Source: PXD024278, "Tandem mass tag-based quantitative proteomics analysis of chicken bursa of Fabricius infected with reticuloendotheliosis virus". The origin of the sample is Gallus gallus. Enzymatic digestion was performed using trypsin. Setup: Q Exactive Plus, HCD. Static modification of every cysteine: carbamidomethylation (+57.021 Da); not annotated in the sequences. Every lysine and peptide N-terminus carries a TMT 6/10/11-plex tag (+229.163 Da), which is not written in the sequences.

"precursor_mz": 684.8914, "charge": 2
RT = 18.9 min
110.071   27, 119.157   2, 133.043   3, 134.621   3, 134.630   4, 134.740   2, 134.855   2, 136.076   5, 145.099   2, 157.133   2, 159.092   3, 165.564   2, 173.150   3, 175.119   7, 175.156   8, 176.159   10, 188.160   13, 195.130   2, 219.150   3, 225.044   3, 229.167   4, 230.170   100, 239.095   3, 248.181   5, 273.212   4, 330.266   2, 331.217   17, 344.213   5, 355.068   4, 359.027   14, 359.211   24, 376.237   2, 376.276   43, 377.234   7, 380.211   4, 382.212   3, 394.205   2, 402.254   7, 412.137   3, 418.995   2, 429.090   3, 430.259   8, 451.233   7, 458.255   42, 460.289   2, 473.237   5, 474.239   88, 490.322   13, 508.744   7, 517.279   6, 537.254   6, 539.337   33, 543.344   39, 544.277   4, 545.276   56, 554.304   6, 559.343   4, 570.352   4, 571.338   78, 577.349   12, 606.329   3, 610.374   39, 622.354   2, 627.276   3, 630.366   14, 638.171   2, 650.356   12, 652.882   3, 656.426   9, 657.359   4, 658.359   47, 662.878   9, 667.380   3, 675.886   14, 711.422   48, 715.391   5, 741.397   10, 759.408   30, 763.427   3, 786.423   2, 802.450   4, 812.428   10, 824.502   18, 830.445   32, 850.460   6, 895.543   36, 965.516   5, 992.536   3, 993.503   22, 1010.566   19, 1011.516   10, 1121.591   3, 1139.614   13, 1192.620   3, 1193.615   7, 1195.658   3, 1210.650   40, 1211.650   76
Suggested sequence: EDAITAYK
Conf.: high, 99%
Other contenders: -
Modified residues: only the fixed ones; Calculated mass: 1367.7702 Da; Error: -1.4 ppm; Intensity explained: 53%; Backbone bonds with an ion: 7 of 7; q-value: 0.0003; Protein's organism: Gallus gallus
Interpreted peaks: 136.076 [imm Y]; 230.170 [tag ion]; 331.217 [a1]; 359.211 [b1]; 376.276 [y1]; 474.239 [b2]; 517.279 [a3]; 539.337 [y2]; 545.276 [b3]; 610.374 [y3]; 630.366 [a4]; 658.359 [b4]; 675.886 [precursor-H2O^2+]; 711.422 [y4]; 741.397 [b5-H2O]; 759.408 [b5]; 802.450 [a6]; 812.428 [b6-H2O]; 824.502 [y5]; 830.445 [b6]; 895.543 [y6]; 965.516 [a7]; 993.503 [b7]; 1010.566 [y7]